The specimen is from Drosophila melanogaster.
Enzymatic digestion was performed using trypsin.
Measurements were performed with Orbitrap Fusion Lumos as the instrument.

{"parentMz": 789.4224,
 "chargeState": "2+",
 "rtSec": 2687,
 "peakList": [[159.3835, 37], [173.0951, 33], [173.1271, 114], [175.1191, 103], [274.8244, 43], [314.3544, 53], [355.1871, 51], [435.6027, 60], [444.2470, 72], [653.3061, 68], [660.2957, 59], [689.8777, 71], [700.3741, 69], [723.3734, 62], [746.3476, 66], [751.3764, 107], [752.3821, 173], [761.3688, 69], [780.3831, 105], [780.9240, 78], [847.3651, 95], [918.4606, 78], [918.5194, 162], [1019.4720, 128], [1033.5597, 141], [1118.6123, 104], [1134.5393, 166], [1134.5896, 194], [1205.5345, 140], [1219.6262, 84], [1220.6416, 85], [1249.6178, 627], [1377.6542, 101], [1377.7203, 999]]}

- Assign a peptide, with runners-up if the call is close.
  SLKDTDTLESLSLR
Confidence: 99%

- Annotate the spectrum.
  175.1191 (y1), 918.5194 (y8), 1033.5597 (y9), 1134.5896 (y10), 1249.6178 (y11), 1377.7203 (y12), 444.2470 (b4), 761.3688 (b7), 173.1271 (a2), 780.9240 (p-NH3²⁺)

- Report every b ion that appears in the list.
  b4 and b7.